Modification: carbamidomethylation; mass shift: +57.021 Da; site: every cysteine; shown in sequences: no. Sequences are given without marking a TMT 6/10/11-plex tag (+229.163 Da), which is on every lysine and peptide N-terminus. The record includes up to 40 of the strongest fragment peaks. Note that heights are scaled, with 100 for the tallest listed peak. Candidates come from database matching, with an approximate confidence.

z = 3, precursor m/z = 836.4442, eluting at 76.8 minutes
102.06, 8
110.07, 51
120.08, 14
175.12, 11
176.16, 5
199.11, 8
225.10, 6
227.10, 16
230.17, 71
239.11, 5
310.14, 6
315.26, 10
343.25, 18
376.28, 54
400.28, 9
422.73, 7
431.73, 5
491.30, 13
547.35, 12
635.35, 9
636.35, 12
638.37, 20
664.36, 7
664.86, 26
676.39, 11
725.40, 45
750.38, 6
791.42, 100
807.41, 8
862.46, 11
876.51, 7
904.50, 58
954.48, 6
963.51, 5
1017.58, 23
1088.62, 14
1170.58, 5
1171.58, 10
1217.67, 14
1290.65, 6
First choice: LGFEDLIAEPETTHSFDK - 99%
Modifications: only the fixed ones; Elemental formula: C108[13C]8H177N23[15N]2O36; Calculated monoisotopic mass: 2506.2997 Da; Precursor error: +4.4 ppm; Intensity explained: 85%; Bonds covered: 15 of 17; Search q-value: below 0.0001; Neutral mass: 2506.311 Da; Residues whose order the peaks leave open: P10-T12
Peaks accounted for:
102.06, 8 E immonium
110.07, 51 H immonium
120.08, 14 F immonium
175.12, 11 ?
176.16, 5 ?
199.11, 8 internal EP-CO
225.10, 6 internal HS
227.10, 16 internal EP
230.17, 71 intact tag
239.11, 5 internal TH
310.14, 6 ?
315.26, 10 a1
343.25, 18 b1
376.28, 54 y1
400.28, 9 b2
422.73, 7 y5-H2O++
431.73, 5 y5++
491.30, 13 y2
547.35, 12 b3
635.35, 9 ?
636.35, 12 ?
638.37, 20 y3
664.36, 7 ?
664.86, 26 ?
676.39, 11 b4
725.40, 45 y4
750.38, 6 ?
791.42, 100 b5
807.41, 8 ?
862.46, 11 y5
876.51, 7 a6
904.50, 58 b6
954.48, 6 ?
963.51, 5 y6
1017.58, 23 b7
1088.62, 14 b8
1170.58, 5 ?
1171.58, 10 ?
1217.67, 14 b9
1290.65, 6 y9

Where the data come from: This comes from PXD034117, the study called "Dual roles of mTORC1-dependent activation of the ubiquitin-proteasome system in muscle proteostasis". The sample was taken from Mus musculus. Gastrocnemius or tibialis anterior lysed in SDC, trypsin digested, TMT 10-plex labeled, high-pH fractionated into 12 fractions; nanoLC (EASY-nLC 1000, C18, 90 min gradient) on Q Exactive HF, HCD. Conditions of this sample: material: skeletal muscle. The proteins had been digested by trypsin. The spectra were recorded on Q Exactive HF.